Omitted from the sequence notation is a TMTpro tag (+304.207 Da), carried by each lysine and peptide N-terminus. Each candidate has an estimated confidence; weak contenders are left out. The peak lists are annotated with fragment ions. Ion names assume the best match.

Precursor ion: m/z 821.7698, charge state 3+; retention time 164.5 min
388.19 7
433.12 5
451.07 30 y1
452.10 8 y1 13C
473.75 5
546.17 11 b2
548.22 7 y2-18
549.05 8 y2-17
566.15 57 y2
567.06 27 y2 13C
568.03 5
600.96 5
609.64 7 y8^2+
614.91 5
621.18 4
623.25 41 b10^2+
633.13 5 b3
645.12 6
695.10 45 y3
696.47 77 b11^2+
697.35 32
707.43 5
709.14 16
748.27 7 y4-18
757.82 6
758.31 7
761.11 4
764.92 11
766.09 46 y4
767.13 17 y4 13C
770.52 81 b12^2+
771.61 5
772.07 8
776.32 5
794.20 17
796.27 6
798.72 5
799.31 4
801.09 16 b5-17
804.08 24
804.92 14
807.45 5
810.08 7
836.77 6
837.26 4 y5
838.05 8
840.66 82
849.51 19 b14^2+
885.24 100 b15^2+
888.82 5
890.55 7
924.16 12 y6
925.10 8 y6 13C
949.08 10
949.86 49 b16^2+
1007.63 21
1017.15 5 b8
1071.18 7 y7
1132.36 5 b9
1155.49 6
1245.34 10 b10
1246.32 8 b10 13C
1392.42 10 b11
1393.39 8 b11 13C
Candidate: QISQGAGADLFFSAAEDK, probability 0.99
Modified residues: only the fixed ones
Monoisotopic mass: 2462.2938 Da
Bonds covered: 12 of 17
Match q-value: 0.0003
Observed mass: 2462.288 Da
Stretches of unproven order: Q1-I2, Q4-A8

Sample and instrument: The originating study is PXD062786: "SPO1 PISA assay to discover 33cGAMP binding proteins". Organism: Bacillus phage SPO1. Recorded for this sample: material: phage-infected cell lysate; extract: soluble protein after heat treatment (PISA); multiplexed conditions: buffer control, 3′3′-cGAMP 200 µM, 3′3′-cGG 200 µM; heat gradient 48–58 °C. Digestion: trypsin. MS/MS on Orbitrap Eclipse, fragmentation by CID. Fragment m/z values are accurate only to about 0.5.